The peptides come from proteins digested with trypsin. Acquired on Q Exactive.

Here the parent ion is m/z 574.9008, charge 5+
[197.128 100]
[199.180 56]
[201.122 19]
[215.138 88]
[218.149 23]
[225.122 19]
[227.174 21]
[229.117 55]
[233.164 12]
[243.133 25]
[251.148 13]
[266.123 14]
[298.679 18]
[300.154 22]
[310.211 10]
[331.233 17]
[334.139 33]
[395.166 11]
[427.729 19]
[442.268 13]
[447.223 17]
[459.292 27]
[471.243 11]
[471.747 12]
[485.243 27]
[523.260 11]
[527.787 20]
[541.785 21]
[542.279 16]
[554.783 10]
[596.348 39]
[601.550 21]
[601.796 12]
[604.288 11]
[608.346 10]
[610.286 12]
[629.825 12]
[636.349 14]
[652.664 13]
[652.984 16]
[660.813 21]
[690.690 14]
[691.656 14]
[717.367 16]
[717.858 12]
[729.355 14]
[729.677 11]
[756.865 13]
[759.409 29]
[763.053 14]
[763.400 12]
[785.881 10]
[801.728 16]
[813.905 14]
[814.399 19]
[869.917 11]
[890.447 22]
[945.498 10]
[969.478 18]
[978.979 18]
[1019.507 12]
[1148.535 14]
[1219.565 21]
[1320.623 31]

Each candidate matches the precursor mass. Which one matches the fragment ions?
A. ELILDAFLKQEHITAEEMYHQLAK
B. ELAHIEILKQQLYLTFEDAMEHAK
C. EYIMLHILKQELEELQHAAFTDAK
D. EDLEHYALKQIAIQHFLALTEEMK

Choice A, ELILDAFLKQEHITAEEMYHQLAK. Ion types: b and y; matched: 18 for A, 3 for B, 1 for C and 1 for D.

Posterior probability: 99%
Fragment matches: 201.122 (y2-NH3) | 215.138 (a2) | 218.149 (y2) | 225.122 (b2-H2O) | 243.133 (b2) | 298.679 (y5^2+) | 300.154 (LDA internal) | 331.233 (y3) | 334.139 (DAF internal) | 395.166 (QEH internal) | 442.268 (y4-NH3) | 447.223 (LDAF internal) | 459.292 (y4) | 523.260 (KQEH internal) | 596.348 (y5) | 610.286 (y10^2+) | 652.664 (y16^3+) | 660.813 (y11^2+) | 717.367 (y12^2+) | 759.409 (y6) | 763.053 (y19^3+) | 785.881 (y13^2+) | 890.447 (y7) | 969.478 (y16-H2O^2+) | 1019.507 (y8) | 1148.535 (y9) | 1219.565 (y10) | 1320.623 (y11)